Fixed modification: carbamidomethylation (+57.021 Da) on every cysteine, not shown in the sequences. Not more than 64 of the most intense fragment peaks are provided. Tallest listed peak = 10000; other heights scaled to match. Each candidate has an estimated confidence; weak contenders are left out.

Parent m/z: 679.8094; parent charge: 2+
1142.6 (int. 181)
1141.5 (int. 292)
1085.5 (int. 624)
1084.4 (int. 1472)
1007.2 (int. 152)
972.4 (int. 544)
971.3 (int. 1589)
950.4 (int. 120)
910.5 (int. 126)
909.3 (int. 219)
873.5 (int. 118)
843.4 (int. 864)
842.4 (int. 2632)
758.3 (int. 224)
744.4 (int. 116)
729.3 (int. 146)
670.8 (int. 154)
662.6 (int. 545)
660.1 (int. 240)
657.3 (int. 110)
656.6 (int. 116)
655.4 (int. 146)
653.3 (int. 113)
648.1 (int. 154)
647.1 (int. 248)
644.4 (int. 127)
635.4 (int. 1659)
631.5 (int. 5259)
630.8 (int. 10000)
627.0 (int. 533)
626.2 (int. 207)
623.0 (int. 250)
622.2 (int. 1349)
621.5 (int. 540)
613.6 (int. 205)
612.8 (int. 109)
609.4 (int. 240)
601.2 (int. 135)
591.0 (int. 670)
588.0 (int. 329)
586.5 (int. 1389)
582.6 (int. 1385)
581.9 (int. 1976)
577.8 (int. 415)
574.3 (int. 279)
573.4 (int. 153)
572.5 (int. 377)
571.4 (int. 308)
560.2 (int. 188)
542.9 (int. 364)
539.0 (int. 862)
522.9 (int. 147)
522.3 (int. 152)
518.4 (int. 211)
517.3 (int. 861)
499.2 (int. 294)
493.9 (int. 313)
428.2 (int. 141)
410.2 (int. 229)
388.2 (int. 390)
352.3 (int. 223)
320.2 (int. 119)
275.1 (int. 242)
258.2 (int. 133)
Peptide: RYS(ph)NAGIELGQA (prob. 0.99)
Mods: phosphorylation on S3 | Calculated mass: 1357.6027 Da | Precursor mass error: +1.1 ppm | Backbone bonds with an ion: 7 of 11 | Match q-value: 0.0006 | Measured neutral mass: 1357.604 Da
Assignments:
* 275.1 = y3
* 388.2 = y4
* 493.9 = b9-H3PO4^2+
* 499.2 = y5-H2O
* 517.3 = y5
* 518.4 = y5 M+1
* 574.3 = b5-H3PO4
* 586.5 = b11-H3PO4^2+
* 630.8 = precursor-H3PO4^2+
* 635.4 = b11^2+
* 729.3 = b6
* 744.4 = b7-H3PO4
* 758.3 = y8
* 842.4 = b7
* 843.4 = b7 M+1
* 873.5 = b8-H3PO4
* 971.3 = b8
* 972.4 = b8 M+1
* 1084.4 = b9
* 1085.5 = b9 M+1
* 1141.5 = b10
* 1142.6 = b10 M+1

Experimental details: organism=Arabidopsis thaliana. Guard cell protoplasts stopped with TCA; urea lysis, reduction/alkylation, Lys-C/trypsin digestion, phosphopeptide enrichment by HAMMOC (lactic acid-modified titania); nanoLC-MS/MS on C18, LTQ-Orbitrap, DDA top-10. Digestion: trypsin. The mass spectrometer was LTQ Orbitrap. MS2 resolution: low (0.5 m/z tolerance).